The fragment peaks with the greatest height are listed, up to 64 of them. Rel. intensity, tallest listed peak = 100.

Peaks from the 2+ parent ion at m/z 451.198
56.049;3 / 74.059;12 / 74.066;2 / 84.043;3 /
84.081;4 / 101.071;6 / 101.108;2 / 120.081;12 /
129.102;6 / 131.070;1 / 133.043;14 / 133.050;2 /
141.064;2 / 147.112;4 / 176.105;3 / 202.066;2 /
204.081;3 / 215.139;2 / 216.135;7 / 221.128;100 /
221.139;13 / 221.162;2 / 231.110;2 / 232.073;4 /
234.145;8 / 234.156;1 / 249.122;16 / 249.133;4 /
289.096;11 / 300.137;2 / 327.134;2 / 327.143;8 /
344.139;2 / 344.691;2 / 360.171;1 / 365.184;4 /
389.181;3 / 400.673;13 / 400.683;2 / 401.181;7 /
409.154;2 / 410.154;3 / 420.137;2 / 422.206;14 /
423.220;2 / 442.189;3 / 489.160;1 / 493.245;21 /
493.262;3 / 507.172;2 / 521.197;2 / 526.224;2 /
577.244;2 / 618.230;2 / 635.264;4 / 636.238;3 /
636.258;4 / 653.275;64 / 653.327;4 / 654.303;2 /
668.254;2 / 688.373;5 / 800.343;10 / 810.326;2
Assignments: 147.112 y1, 234.145 y2, 365.184 y3, 422.206 y4, 493.245 y5, 653.275 y6, 327.143 y6^2, 800.343 y7, 400.673 y7^2, 249.122 b2, 409.154 b3, 668.254 b6, 129.102 y1-18, 216.135 y2-18, 635.264 y6-18, 231.110 b2-18, 74.059 a1, 221.128 a2, 442.189 parent-18^2, 204.081 int C[Carbamidomethyl]A-28, 232.073 int C[Carbamidomethyl]A, 289.096 int C[Carbamidomethyl]AG, 420.137 int C[Carbamidomethyl]AGM, 84.081 imm K-17, 101.108 imm K, 120.081 imm F, 133.043 imm C(cam)
Peptide call: TFC[Carbamidomethyl]AGMSK - 99%
Elemental formula: C37H60N10O12S2
Backbone bonds with an ion: 7 of 7
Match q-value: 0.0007
From protein: Haptoglobin (HP, P00738)
Location: 338-345
Taxon: Homo sapiens
Peptide ends: one end was not made by the enzyme

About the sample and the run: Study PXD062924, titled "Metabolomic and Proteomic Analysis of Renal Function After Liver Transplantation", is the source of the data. organism=Homo sapiens. Recorded for this sample: run type: pooled QC; method: iterative MS/MS, 8 µl injection, HSA/immunoglobulin depleted. Proteins were digested with trypsin. Acquired with CID fragmentation.